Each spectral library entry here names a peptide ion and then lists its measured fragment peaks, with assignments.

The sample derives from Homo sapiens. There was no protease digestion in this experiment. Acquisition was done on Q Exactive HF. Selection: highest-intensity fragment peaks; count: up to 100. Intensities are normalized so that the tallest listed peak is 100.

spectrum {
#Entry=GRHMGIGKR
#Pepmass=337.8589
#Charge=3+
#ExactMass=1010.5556
- {72.082, 7.53}
- {83.649, 2.71}
- {83.658, 4.99}
- {83.663, 10.22}
- {84.045, 2.07}
- {86.097, 20.41} <imm(L/I)>
- {88.076, 2.97}
- {100.113, 8.72}
- {104.054, 21.44} <imm(M)>
- {110.072, 6.88} <imm(H)>
- {129.103, 12.26}
- {130.087, 3.94}
- {130.699, 2.16}
- {130.712, 4.03}
- {130.718, 2.37}
- {130.725, 9.61}
- {130.734, 4.90}
- {136.062, 3.60}
- {143.118, 4.16}
- {147.113, 3.94}
- {159.113, 21.33}
- {162.101, 7.11}
- {166.907, 1.22}
- {167.155, 9.52}
- {171.125, 1.88}
- {175.120, 16.67} <y(1)>
- {176.099, 6.45} <b(3)^2+>
- {180.622, 2.83} <y(3)^2+>
- {186.124, 3.73} <internal-GK>
- {187.108, 2.76}
- {197.104, 1.83} <b(2)-NH3>
- {198.136, 1.80}
- {203.103, 2.96}
- {214.131, 7.37} <b(2)>
- {214.308, 1.26}
- {214.622, 1.55}
- {221.104, 2.73}
- {232.949, 1.13}
- {237.164, 3.54} <y(4)^2+>
- {240.905, 1.46}
- {241.020, 1.42}
- {242.119, 1.73}
- {248.115, 2.03}
- {249.099, 5.79}
- {256.132, 3.07}
- {258.866, 1.16}
- {259.965, 1.51}
- {261.126, 1.47} <b(5)-H2O^2+>
- {265.674, 1.91} <y(5)^2+>
- {265.931, 8.26}
- {271.153, 1.55}
- {278.150, 3.08}
- {284.847, 1.29}
- {285.098, 2.26}
- {303.216, 2.75} <y(2)>
- {319.884, 3.20}
- {321.860, 2.45}
- {331.195, 2.55} <y(6)^2+>
- {331.857, 2.89} <precursor-H2O^3+>
- {332.505, 2.38}
- {343.210, 2.37} <y(3)-NH3>
- {351.190, 35.82} <b(3)>
- {356.826, 12.83}
- {357.050, 3.33}
- {360.236, 41.70} <y(3)>
- {393.907, 1.93}
- {396.187, 1.77}
- {405.196, 2.60}
- {434.240, 2.00}
- {437.739, 1.92}
- {443.239, 1.81}
- {462.220, 4.92}
- {463.194, 3.25}
- {473.321, 10.06} <y(4)>
- {482.232, 2.82} <b(4)>
- {487.114, 1.67}
- {511.257, 2.01} <a(5)>
- {530.342, 33.86} <y(5)>
- {539.252, 46.14} <b(5)>
- {561.288, 5.01}
- {575.957, 2.22}
- {624.341, 14.84}
- {651.522, 1.80}
- {661.383, 3.84} <y(6)>
- {675.677, 5.42}
- {808.396, 21.41}
- {827.186, 2.31}
- {1011.568, 100.00} <precursor>
}
Estimated confidence: 0.99

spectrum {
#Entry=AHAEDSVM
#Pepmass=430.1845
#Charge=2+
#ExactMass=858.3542
- {60.045, 5.07} <imm(S)>
- {70.066, 18.61}
- {72.082, 85.88} <imm(V)>
- {73.048, 3.51}
- {74.007, 3.72}
- {83.705, 5.84}
- {83.712, 17.91}
- {84.045, 3.81} <imm(E-H2O)>
- {84.081, 36.83}
- {86.097, 22.23}
- {91.058, 6.15}
- {98.985, 84.80}
- {100.113, 5.44}
- {102.056, 5.22} <imm(E)>
- {104.053, 33.84} <imm(M)>
- {110.072, 13.57} <imm(H)>
- {129.103, 31.74}
- {130.787, 6.06}
- {130.794, 6.62}
- {130.801, 10.29}
- {130.806, 5.69}
- {130.812, 7.05}
- {133.032, 28.26}
- {136.076, 9.90}
- {137.060, 2.32}
- {149.045, 4.43}
- {150.059, 100.00} <y(1)>
- {159.117, 2.40}
- {166.061, 3.09}
- {170.150, 2.18}
- {173.082, 4.39}
- {181.108, 3.91} <a(2)>
- {182.081, 3.38}
- {186.959, 3.36}
- {188.074, 2.32}
- {192.077, 4.99}
- {200.920, 2.40}
- {208.954, 34.10}
- {209.104, 36.32} <b(2)>
- {209.569, 8.32}
- {210.951, 17.32}
- {219.884, 2.26}
- {227.582, 2.70}
- {272.207, 2.52}
- {278.737, 3.41}
- {280.141, 13.53} <b(3)>
- {318.922, 4.37}
- {320.919, 7.69}
- {329.101, 4.42}
- {333.104, 5.43}
- {341.057, 2.80}
- {359.029, 10.88}
- {360.029, 27.81}
- {361.026, 8.11}
- {383.163, 5.07}
- {404.173, 4.65}
- {409.184, 4.78} <b(4)>
- {412.101, 3.78}
- {412.177, 12.95}
- {524.209, 4.40} <b(5)>
- {593.234, 20.59} <b(6)-H2O>
- {611.241, 12.56} <b(6)>
- {657.965, 4.61}
}
Estimated confidence: 0.99

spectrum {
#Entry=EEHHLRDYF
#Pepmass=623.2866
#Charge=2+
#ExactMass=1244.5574
- {86.097, 9.70} <imm(L/I)>
- {89.060, 3.71}
- {102.056, 3.47} <a(1)>
- {110.072, 21.39} <imm(H)>
- {120.081, 14.78} <imm(F)>
- {129.103, 9.95}
- {130.739, 2.03}
- {130.752, 8.86}
- {130.764, 3.37}
- {132.102, 3.11}
- {136.076, 15.25} <imm(Y)>
- {159.077, 1.88}
- {159.092, 2.62}
- {166.086, 8.10} <y(1)>
- {173.129, 2.90}
- {182.081, 3.15}
- {187.108, 2.05}
- {189.088, 2.09}
- {201.087, 1.79}
- {201.124, 7.03}
- {205.098, 5.91}
- {213.087, 2.22}
- {215.140, 2.31}
- {217.082, 3.12}
- {221.084, 2.48}
- {225.043, 2.41}
- {229.119, 3.20}
- {231.098, 4.96} <a(2)>
- {239.095, 6.29}
- {243.134, 1.82}
- {257.139, 1.99}
- {259.093, 2.97} <b(2)>
- {265.165, 3.15}
- {275.125, 2.97}
- {278.153, 1.95}
- {279.099, 1.80}
- {295.103, 5.14}
- {320.161, 3.62}
- {330.169, 3.24}
- {369.122, 2.49}
- {375.135, 7.40}
- {378.143, 6.88} <b(3)-H2O>
- {394.125, 7.42}
- {396.153, 6.73} <b(3)>
- {425.715, 5.87} <y(6)^2+>
- {450.710, 1.99}
- {456.275, 2.36}
- {465.198, 2.01}
- {466.241, 2.23}
- {502.366, 1.84}
- {515.199, 5.28} <b(4)-H2O>
- {525.278, 6.52}
- {533.210, 2.21} <b(4)>
- {553.273, 18.97}
- {558.765, 2.20} <y(8)^2+>
- {566.271, 2.62}
- {600.279, 9.84} <y(4)>
- {607.272, 2.28}
- {607.408, 2.95}
- {614.334, 2.11}
- {615.283, 2.15}
- {652.341, 3.35}
- {670.351, 2.07}
- {675.870, 1.90}
- {682.319, 3.46}
- {704.218, 2.74}
- {711.471, 1.77}
- {713.362, 20.59} <y(5)>
- {732.413, 1.79}
- {741.364, 2.23}
- {743.438, 2.73}
- {759.418, 2.31}
- {763.403, 4.17}
- {776.351, 2.24}
- {785.394, 2.42}
- {806.417, 2.67}
- {819.371, 2.07}
- {824.423, 2.05}
- {842.418, 1.83}
- {850.421, 45.21} <y(6)>
- {899.415, 11.07} <b(7)-H2O>
- {917.422, 6.30} <b(7)>
- {944.414, 3.67}
- {961.419, 2.11}
- {975.407, 2.87}
- {987.477, 32.74} <y(7)>
- {989.488, 1.95}
- {997.470, 3.20}
- {1034.482, 4.86}
- {1043.486, 2.27}
- {1048.422, 2.21}
- {1054.576, 2.28}
- {1062.478, 6.23} <b(8)-H2O>
- {1080.484, 16.88} <b(8)>
- {1098.501, 6.96} <y(8)-H2O>
- {1209.535, 9.04}
- {1227.552, 64.21}
- {1245.563, 37.65} <precursor>
- {1245.667, 11.22}
- {1247.577, 100.00}
}
Estimated confidence: 0.99